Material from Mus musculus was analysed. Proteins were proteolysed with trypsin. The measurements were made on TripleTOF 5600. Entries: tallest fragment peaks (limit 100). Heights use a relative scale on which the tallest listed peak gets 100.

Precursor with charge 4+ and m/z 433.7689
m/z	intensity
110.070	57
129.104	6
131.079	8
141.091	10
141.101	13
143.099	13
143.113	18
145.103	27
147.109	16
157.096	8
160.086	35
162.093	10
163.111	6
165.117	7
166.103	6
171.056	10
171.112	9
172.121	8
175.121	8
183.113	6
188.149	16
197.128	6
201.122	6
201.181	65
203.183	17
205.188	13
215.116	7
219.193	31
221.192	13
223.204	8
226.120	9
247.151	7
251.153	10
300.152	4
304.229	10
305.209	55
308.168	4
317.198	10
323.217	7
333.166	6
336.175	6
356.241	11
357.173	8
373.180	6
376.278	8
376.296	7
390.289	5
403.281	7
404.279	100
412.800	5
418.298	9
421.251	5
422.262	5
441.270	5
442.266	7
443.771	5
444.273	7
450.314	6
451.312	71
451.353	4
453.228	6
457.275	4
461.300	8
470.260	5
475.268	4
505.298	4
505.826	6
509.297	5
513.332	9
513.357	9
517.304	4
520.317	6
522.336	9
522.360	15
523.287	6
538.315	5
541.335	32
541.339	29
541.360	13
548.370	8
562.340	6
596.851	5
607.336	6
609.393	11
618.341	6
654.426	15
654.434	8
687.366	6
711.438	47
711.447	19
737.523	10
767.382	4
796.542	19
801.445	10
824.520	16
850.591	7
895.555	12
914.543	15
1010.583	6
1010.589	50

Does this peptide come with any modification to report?
Yes, as follows: an iTRAQ 8-plex tag on the N-terminus and an iTRAQ 8-plex tag on K11.

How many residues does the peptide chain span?
11 amino acid residues.

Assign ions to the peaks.
| m/z | ion |
|---|---|
| 451.312 | y1 |
| 522.360 | y2 |
| 609.393 | y3 |
| 404.279 | b1 |
| 541.339 | b2 |
| 654.426 | b3 |
| 711.447 | b4 |
| 824.520 | b5 |
| 895.555 | b6 |
| 1010.589 | b7 |
| 562.340 | b8(2+) |
| 596.851 | b9-H2O(2+) |
| 300.152 | internal-IAD |
| 308.168 | internal-HLG |
| 357.173 | internal-GIAD |
| 421.251 | internal-HLGI |
| 110.070 | imm. H |
| 305.209 | cleaved tag |

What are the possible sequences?
[+304.2054]-VHLGIADLSAK[+304.2054]
Confidence: 0.99

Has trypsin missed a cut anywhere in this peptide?
None were missed.